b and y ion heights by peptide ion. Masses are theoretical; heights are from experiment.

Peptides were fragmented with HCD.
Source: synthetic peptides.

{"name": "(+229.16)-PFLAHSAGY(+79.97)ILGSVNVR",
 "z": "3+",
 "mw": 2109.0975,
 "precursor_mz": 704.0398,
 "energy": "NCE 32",
 "m_z": [175.119, 388.230, 398.239, 441.755, 474.291, 477.274, 505.785, 574.331, 627.299, 631.352, 658.413, 683.842, 726.853, 740.384, 744.436, 795.471, 857.520, 1100.550, 1157.571, 1228.609, 1315.641],
 "RelativeIntensity": [1600, 400, 3300, 4599, 400, 2600, 3300, 1400, 9999, 6098, 5800, 3300, 600, 1600, 4699, 1500, 2300, 1000, 2800, 1500, 1200],
 "ion": ["y1", "y3", "b5++", "b6++", "b2", "b7++", "b8++", "y5", "b9++", "y6", "b4", "b10++", "y13++", "b11++", "y7", "b5", "y8", "y9", "y10", "y11", "y12"]}

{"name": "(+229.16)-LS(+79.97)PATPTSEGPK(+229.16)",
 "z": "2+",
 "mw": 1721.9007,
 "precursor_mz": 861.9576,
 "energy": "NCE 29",
 "m_z": [343.254, 376.276, 472.766, 473.328, 510.253, 530.350, 659.393, 678.343, 746.425, 779.390, 847.472, 944.525, 1045.573, 1116.610, 1193.565, 1213.663, 1250.587],
 "RelativeIntensity": [3601, 1500, 400, 3401, 5297, 6699, 1000, 1100, 1600, 200, 600, 9101, 1800, 500, 300, 9999, 300],
 "ion": ["b1", "y1", "y7++", "y2", "b2", "y3", "y4", "b4", "y5", "b5", "y6", "y7", "y8", "y9", "b9", "y10", "b10"]}

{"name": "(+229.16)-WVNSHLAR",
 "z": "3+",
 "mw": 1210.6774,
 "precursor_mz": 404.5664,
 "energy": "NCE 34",
 "m_z": [175.119, 246.156, 248.653, 292.169, 349.191, 359.240, 398.725, 416.250, 427.230, 496.299, 515.318, 583.331, 629.361, 697.374, 716.393, 796.442],
 "RelativeIntensity": [3899, 3798, 2900, 800, 200, 9999, 100, 6000, 300, 3100, 4199, 1999, 3899, 1300, 2400, 800],
 "ion": ["y1", "y2", "y4++", "y5++", "y6++", "y3", "y7++", "b1", "b5++", "y4", "b2", "y5", "b3", "y6", "b4", "y7"]}

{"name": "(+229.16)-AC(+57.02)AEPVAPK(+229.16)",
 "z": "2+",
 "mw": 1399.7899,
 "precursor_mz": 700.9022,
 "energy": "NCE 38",
 "m_z": [301.207, 376.276, 461.238, 473.328, 532.275, 544.366, 643.434, 661.318, 740.487, 758.370, 857.439, 869.529, 928.476, 940.567],
 "RelativeIntensity": [1999, 1899, 1899, 9999, 2199, 2900, 200, 6498, 3999, 900, 1899, 400, 2300, 300],
 "ion": ["b1", "y1", "b2", "y2", "b3", "y3", "y4", "b4", "y5", "b5", "b6", "y6", "b7", "y7"]}

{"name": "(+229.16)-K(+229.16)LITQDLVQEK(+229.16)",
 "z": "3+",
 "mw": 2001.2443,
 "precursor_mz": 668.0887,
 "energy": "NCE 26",
 "m_z": [294.218, 317.192, 350.760, 366.726, 376.276, 407.302, 457.826, 505.318, 521.855, 579.368, 587.428, 633.377, 635.910, 685.445, 732.445, 749.474, 813.596, 813.995, 845.529, 960.556, 1042.703, 1088.615, 1157.729, 1189.663, 1270.813, 1302.747, 1369.882],
 "RelativeIntensity": [200, 600, 600, 300, 1999, 2600, 1200, 3000, 1500, 9999, 200, 6201, 9301, 9198, 3300, 3000, 300, 1700, 2500, 1000, 200, 500, 400, 1200, 400, 200, 500],
 "ion": ["b1++", "y3++", "b2++", "y4++", "y1", "b3++", "b4++", "y2", "b5++", "b6++", "b1", "y3", "b7++", "b8++", "y4", "b9++", "b3", "b10++", "y5", "y6", "b5", "y7", "b6", "y8", "b7", "y9", "b8"]}

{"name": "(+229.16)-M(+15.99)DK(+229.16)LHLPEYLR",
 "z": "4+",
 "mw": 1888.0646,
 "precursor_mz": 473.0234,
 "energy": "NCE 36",
 "m_z": [175.119, 288.203, 339.184, 367.216, 377.206, 425.249, 451.266, 481.791, 492.233, 550.320, 580.309, 606.862, 677.362, 790.446, 849.490, 927.505],
 "RelativeIntensity": [1500, 300, 3200, 600, 100, 2300, 2600, 5800, 400, 3300, 2800, 300, 9999, 700, 100, 100],
 "ion": ["y1", "y2", "y5++", "b5+++", "b1", "b3++", "y3", "b4++", "b2", "b5++", "y4", "b6++", "y5", "y6", "b3", "y7"]}

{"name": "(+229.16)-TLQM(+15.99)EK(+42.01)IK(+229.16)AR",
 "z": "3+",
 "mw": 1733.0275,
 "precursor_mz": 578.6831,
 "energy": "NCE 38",
 "m_z": [175.119, 246.156, 331.218, 358.753, 443.805, 444.302, 508.327, 572.361, 581.844, 603.414, 702.416, 716.498, 719.396, 744.947, 780.465, 848.439, 886.604, 1015.646],
 "RelativeIntensity": [8197, 1899, 5000, 1500, 9101, 9999, 2500, 7001, 700, 1600, 800, 1899, 1000, 1200, 2400, 1200, 1100, 1200],
 "ion": ["y1", "y2", "b1", "y4++", "y5++", "b2", "y6++", "b3", "y7++", "y3", "y9++", "y4", "b4", "b8++", "b9++", "b5", "y5", "y6"]}

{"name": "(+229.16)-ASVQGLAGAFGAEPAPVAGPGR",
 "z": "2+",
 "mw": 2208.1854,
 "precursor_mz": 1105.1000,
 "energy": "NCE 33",
 "m_z": [175.119, 232.140, 301.207, 329.193, 386.215, 388.239, 457.252, 487.308, 556.320, 615.366, 653.373, 672.388, 724.410, 785.472, 821.463, 856.509, 861.950, 913.530, 950.505, 984.568, 1021.543, 1078.564, 1131.636, 1188.657, 1225.632, 1259.695, 1296.670, 1353.691, 1388.737, 1424.728, 1537.812, 1556.827, 1594.834, 1722.892, 1823.985, 1908.993],
 "RelativeIntensity": [800, 200, 4499, 1400, 3100, 5400, 2400, 6699, 300, 6899, 3501, 4199, 400, 6000, 9999, 4699, 100, 2199, 1300, 2900, 700, 3000, 1700, 600, 1899, 1000, 800, 2800, 2400, 2300, 400, 600, 1300, 500, 100, 200],
 "ion": ["y1", "y2", "b1", "y3", "y4", "b2", "y5", "b3", "y6", "b4", "y7", "b5", "y8", "b6", "y9", "b7", "y19++", "b8", "y10", "b9", "y11", "y12", "b10", "b11", "y13", "b12", "y14", "y15", "b13", "y16", "y17", "b15", "y18", "y19", "b18", "y21"]}